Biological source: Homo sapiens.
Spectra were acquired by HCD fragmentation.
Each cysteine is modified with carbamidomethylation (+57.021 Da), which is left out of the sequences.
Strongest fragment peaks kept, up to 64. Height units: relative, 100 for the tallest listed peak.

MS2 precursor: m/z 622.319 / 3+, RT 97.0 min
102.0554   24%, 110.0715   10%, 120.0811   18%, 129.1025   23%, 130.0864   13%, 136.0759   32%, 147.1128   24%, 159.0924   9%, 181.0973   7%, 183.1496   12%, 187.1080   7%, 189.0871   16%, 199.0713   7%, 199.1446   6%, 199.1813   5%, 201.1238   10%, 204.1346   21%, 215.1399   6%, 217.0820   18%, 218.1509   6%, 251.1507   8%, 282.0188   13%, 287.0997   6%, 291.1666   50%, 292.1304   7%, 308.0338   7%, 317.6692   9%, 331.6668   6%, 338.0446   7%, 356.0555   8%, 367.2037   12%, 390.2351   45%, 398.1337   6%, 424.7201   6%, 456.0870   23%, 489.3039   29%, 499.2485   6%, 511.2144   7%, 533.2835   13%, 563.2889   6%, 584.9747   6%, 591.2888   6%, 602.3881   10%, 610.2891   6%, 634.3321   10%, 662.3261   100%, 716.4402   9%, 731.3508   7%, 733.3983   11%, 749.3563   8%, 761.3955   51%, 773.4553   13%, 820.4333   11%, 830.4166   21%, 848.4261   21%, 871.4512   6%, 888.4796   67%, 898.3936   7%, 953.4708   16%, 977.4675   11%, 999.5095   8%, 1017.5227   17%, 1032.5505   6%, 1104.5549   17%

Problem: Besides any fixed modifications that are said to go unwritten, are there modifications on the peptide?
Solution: Yes. Modification list: deamidation on N10.

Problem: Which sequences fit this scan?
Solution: ASRAFEVSEN[Deamidated]GNLVVSGK 98%

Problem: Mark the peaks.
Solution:
662.3261: b6
888.4796: y9
761.3955: b7
291.1666: y3
390.2351: y4
489.3039: y5
147.1128: y1
102.0554: E immonium
129.1025: y1-H2O
204.1346: y2
830.4166: b8-H2O
848.4261: b8
120.0811: F immonium
217.0820: internal SE
1104.5549: y11
1017.5227: y10
189.0871: internal SE-CO
130.0864: y1-NH3
533.2835: b5
773.4553: y8
733.3983: a7
977.4675: b9
820.4333: a8
602.3881: y6
634.3321: a6
999.5095: y10-H2O
199.0713: internal SE-H2O
187.1080: y2-NH3
331.6668: b6(2+)
287.0997: internal N[Deamidated]GN
424.7201: b8(2+)
871.4512: y9-NH3
199.1446: internal VV

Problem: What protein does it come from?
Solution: Fatty acid synthase (FASN, P49327), residues 940 to 957.

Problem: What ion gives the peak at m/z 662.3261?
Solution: The ion observed at m/z 662.3261 is b6. It represents the first 6 residues (ASRAFE), charge 1+.